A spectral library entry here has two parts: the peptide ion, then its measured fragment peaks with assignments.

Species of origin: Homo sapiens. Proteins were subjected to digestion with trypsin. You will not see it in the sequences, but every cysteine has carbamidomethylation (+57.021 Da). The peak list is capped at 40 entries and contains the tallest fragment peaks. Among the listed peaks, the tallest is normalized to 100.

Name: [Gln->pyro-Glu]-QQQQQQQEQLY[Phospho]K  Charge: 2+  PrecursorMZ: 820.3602
	{240.103, 21}
	{367.178, 17}
	{368.149, 18}
	{390.138, 16}
	{390.145, 35} "y2"
	{472.211, 21}
	{479.195, 27} "b4-NH3"
	{496.212, 77} "b4"
	{503.228, 37} "y3"
	{534.714, 19}
	{572.753, 16} "y8++"
	{584.268, 18}
	{614.260, 16} "y4-NH3"
	{614.270, 22}
	{624.271, 50} "b5"
	{625.284, 21}
	{628.273, 20} "y9-NH3++"
	{628.285, 17}
	{631.281, 55} "y4"
	{631.294, 18}
	{637.287, 29}
	{669.292, 17}
	{700.816, 31} "y10++"
	{702.321, 19}
	{752.330, 100} "b6"
	{760.323, 57} "y5"
	{803.323, 18}
	{810.843, 18}
	{812.850, 34}
	{812.874, 19}
	{888.382, 48} "y6"
	{992.395, 21} "b8-NH3"
	{999.415, 18} "y7-NH3"
	{1000.406, 26}
	{1016.446, 61} "y7"
	{1093.426, 21}
	{1250.571, 19} "b10"
	{1252.582, 21}
	{1256.526, 22}
	{1301.968, 18}
Chance of being right: 0.99